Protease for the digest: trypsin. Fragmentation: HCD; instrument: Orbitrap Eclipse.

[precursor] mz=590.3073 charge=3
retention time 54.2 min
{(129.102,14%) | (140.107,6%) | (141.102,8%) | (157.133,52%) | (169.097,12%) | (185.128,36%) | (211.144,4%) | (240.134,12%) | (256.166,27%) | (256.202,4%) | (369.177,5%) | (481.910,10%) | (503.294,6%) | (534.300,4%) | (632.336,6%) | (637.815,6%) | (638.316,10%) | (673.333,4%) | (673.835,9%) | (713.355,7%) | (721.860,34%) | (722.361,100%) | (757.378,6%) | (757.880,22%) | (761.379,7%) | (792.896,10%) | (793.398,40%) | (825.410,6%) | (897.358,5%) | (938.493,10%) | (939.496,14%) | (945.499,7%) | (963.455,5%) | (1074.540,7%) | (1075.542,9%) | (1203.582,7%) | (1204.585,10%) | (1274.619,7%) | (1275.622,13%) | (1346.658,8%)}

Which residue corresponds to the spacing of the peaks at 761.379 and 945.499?
Delta = 184.120; match: lysine (K) with propionylation (residue mass 184.121).

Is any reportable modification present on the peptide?
Yes, the following: propionylation on K10.

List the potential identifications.
ALAAPAAEEK[+56.0262]EEAREK
Confidence in the match: highly likely, 90%

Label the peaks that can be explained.
157.133 [a2+] | 185.128 [b2+] | 721.860 [y12++] | 256.166 [b3+] | 129.102 [y1-H2O+] | 169.097 [int. AP] | 240.134 [int. AAP] | 1204.585 [y9+ iso1] | 792.896 [y14++] | 1075.542 [y8+ iso1] | 141.102 [int. AP-CO] | 1274.619 [y10+] | 761.379 [y6+] | 1074.540 [y8+] | 1203.582 [y9+] | 945.499 [y7+] | 637.815 [y10++] | 503.294 [y4+] | 632.336 [y5+] | 757.378 [y13++] | 369.177 [int. PAAE] | 673.333 [y11++]